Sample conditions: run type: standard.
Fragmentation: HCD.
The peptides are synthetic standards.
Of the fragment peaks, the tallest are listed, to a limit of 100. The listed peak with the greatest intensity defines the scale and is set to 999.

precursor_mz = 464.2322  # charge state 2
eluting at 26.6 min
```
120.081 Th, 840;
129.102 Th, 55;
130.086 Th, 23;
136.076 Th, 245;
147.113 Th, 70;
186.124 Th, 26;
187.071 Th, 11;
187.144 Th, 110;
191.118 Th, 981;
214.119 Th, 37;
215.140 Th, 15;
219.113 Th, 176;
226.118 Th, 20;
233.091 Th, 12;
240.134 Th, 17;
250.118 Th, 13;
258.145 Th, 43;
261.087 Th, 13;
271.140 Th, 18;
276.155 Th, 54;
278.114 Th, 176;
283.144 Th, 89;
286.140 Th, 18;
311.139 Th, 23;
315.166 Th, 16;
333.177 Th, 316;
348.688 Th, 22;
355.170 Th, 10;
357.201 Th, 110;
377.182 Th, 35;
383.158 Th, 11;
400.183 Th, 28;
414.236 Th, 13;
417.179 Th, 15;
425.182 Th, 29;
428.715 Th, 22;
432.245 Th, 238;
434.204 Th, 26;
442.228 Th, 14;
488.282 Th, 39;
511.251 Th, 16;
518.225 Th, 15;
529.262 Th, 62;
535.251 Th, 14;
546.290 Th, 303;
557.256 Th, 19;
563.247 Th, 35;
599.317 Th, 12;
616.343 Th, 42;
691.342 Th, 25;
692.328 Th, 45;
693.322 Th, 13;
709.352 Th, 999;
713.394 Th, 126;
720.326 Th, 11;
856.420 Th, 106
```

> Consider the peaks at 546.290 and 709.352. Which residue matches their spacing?
That is a gap of 163.062, so it matches tyrosine (Y) (residue mass 163.063).

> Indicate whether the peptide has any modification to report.
No modification to report.

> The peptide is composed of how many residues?
8 residues.

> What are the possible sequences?
AFYNVGEK
Confidence: 99%

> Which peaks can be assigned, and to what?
{"y1": 147.113, "y2": 276.155, "y3": 333.177, "y4": 432.245, "y5": 546.290, "y6": 709.352, "y7": 856.420, "y7(2+)": 428.715, "b2": 219.113, "y1-H2O": 129.102, "y1-NH3": 130.086, "y2-H2O": 258.145, "y3-H2O": 315.166, "y4-H2O": 414.236, "y5-NH3": 529.262, "y6-H2O": 691.342, "y6-NH3": 692.328, "a2": 191.118, "int. NV-CO": 186.124, "int. GE": 187.071, "int. NV": 214.119, "int. YN-CO": 250.118, "int. NVG": 271.140, "int. YN": 278.114, "int. FY-CO": 283.144, "int. VGE": 286.140, "int. FY": 311.139, "int. YNV": 377.182, "int. NVGE": 400.183, "int. FYN": 425.182, "int. YNVG": 434.204, "immonium F": 120.081, "immonium Y": 136.076}

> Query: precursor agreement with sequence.
Calc. m/z 464.2322, error +0.1 ppm.

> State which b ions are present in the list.
b2.